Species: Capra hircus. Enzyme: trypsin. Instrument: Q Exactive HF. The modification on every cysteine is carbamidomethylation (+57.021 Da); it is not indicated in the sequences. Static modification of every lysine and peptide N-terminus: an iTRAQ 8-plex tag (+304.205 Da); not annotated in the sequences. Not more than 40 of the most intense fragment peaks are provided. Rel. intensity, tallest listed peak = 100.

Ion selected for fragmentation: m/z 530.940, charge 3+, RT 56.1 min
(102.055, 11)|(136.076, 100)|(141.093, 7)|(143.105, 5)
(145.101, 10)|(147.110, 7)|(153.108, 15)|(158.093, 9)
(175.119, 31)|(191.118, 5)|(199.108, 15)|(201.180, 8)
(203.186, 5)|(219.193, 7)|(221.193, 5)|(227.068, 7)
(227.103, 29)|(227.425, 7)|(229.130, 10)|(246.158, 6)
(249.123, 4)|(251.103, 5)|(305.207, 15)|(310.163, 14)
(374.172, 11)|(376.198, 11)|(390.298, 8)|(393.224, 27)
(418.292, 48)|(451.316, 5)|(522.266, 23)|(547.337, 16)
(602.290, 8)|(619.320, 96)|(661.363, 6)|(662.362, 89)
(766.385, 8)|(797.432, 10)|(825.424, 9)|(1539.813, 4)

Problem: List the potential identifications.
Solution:
#1 IEDYFPEFAR | confident

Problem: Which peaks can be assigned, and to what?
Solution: E immonium at 102.06; Y immonium at 136.08; y1-NH3 at 158.09; y1 at 175.12; internal PE-CO at 199.11; internal PE at 227.10; y2-NH3 at 229.13; y2 at 246.16; y5++ at 310.16; internal FPE at 374.17; y3-NH3 at 376.20; a1 at 390.30; y3 at 393.22; b1 at 418.29; y4 at 522.27; b2 at 547.34; y5-NH3 at 602.29; y5 at 619.32; b3 at 662.36; y6 at 766.39; a4 at 797.43; b4 at 825.42

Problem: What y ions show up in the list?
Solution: y1, y2, y3, y4, y5 and y6.